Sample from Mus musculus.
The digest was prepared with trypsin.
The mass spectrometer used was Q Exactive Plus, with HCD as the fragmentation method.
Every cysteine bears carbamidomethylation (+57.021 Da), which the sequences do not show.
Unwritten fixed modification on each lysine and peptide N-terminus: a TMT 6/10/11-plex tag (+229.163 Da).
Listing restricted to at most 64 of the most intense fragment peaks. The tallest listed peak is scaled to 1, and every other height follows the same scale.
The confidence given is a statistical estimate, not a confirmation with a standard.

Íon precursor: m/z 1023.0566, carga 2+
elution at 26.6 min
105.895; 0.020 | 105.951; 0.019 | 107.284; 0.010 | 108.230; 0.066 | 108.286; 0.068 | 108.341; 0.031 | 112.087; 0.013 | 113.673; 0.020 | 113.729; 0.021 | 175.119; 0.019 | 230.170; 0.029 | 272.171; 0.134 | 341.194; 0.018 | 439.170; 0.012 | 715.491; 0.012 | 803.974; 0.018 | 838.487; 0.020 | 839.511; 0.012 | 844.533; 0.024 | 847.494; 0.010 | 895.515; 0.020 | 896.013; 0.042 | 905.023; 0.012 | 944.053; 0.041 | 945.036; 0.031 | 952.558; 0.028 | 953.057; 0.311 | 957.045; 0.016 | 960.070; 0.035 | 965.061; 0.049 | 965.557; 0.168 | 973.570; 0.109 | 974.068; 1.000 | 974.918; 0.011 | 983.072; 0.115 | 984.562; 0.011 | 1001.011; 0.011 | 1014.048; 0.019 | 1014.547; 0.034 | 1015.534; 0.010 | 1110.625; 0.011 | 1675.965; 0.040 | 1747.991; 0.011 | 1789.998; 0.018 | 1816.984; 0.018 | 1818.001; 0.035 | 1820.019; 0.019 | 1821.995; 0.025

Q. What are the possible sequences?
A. GAKEEHGGLIRS[+79.9663]PR
Match probability: 99%

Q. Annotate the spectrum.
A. {"112.087": "imm R-NH3", "175.119": "y1", "230.170": "whole tag", "272.171": "y2", "341.194": "y3-H3PO4", "439.170": "y3", "715.491": "b3", "803.974": "b11 2+", "838.487": "b12-H3PO4 2+", "844.533": "b4", "973.570": "b5", "974.068": "p-H3PO4 2+", "1014.048": "p-H2O 2+", "1014.547": "p-NH3 2+", "1110.625": "b6", "1675.965": "b12-H3PO4"}

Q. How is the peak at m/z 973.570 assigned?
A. The ion at m/z 973.570 is b5, corresponding to the first 5 residues (GAKEE), charge 1+.